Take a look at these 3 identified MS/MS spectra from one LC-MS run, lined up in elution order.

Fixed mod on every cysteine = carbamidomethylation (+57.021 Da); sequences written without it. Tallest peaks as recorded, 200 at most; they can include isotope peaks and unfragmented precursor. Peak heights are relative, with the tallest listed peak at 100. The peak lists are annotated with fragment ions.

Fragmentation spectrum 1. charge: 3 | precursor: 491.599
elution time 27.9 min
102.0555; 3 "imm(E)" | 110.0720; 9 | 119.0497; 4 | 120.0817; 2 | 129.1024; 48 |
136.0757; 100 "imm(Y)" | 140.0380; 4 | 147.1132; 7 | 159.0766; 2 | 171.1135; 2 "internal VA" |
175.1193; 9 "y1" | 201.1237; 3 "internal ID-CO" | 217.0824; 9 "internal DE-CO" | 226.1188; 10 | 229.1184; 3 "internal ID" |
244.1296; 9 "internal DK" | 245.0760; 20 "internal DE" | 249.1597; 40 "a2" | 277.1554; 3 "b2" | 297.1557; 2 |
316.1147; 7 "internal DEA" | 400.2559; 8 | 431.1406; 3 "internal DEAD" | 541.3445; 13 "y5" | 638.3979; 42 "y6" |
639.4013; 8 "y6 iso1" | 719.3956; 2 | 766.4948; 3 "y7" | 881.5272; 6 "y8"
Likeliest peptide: YIDEADKPPVAVR, 99%

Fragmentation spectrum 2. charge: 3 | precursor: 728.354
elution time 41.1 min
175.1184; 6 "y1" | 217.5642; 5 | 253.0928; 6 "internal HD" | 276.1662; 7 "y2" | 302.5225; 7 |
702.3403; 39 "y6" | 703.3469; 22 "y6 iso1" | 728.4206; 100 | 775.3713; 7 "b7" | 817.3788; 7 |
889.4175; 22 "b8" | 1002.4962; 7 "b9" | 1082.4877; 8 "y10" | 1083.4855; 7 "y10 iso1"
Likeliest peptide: RPTSAFDNIVGAHDPAEETR, 90%

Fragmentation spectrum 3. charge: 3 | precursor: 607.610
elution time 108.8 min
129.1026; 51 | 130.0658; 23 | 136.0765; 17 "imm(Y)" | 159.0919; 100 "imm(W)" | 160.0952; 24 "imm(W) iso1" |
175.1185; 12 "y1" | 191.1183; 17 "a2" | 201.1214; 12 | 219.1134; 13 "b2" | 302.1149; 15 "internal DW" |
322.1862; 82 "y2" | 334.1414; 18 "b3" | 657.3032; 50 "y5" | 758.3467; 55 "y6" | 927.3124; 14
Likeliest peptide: FADIDWDSLTGYDFR, 90%

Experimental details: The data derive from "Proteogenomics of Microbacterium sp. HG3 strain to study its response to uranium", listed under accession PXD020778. The biological source of the sample is Microbacterium sp. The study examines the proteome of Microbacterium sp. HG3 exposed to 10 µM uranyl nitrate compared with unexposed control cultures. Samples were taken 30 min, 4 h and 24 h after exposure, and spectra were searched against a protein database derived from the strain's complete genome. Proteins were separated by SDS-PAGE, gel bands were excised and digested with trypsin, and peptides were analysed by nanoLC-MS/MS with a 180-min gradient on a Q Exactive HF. Recorded for this sample: strain: HG3. The digesting enzyme was trypsin. The data come from Q Exactive HF.